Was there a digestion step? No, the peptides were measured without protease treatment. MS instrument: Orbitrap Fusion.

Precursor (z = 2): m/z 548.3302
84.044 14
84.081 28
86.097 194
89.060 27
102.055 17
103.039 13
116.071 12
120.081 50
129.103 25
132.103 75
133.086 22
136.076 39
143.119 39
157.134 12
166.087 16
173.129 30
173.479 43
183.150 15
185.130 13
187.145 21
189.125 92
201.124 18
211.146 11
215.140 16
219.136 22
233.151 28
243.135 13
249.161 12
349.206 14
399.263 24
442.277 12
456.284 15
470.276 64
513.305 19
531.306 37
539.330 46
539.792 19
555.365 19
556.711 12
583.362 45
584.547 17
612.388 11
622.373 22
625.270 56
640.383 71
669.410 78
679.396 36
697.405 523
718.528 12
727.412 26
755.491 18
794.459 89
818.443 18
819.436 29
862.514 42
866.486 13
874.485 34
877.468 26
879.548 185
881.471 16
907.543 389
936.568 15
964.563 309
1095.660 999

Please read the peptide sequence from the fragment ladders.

For the precursor at m/z 548.3302 in charge state 2+, the neutral mass is 1094.646 Da.

With water plus a proton (19.018) as the starting point, the y ladder from the C-terminus reads:
y1 132.103: +113.085 = L/I
y2 189.125: +57.022 = G
y4 399.263: +210.138 = possibly L/I + P (order not shown)
y5 456.284: +57.021 = G
y6 513.305: +57.021 = G
End of the y ladder to MH+: 582.35 = a gap of unknown composition

The b ladder begins at 1.007 (a proton) and is read from the N-terminus:
b 470.276: +469.269 = a gap of unknown composition
b 583.362: +113.086 = L/I
b 640.383: +57.021 = G
b 697.405: +57.022 = G
b 794.459: +97.054 = P
b 907.543: +113.084 = L/I
b 964.563: +57.020 = G
Between the last b ion and the whole peptide (MH+ - H2O): 113.08 = L/I

Reading, N- to C-terminus: <gap 469.269>LGGPLGL (unresolved stretches are given as masses). I and L are not distinguished.

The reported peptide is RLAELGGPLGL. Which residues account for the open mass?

The gap of 469.269 is RLAE, calculated 469.265.
Its calculated mass is 1094.645 Da, and the precursor gives 1094.646.

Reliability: confident
Fragment ions: imm(E-H2O) 84.044, imm(L/I) 86.097, imm(E) 102.055, y1 132.103, int. LA-CO 157.134, int. PL-CO 183.150, int. LA 185.130, y2 189.125, int. PL 211.146, int. EL-CO 215.140, int. EL 243.135, b7++ 349.206, y4 399.263, a4 442.277, y5 456.284, b4 470.276, y6 513.305, prec-H2O++ 539.330, a5 555.365, b5 583.362, a6 612.388, b6-H2O 622.373, b6 640.383, a7 669.410, b7-H2O 679.396, b7 697.405, b8 794.459, a9 879.548, b9 907.543, a10 936.568, b10 964.563, prec 1095.660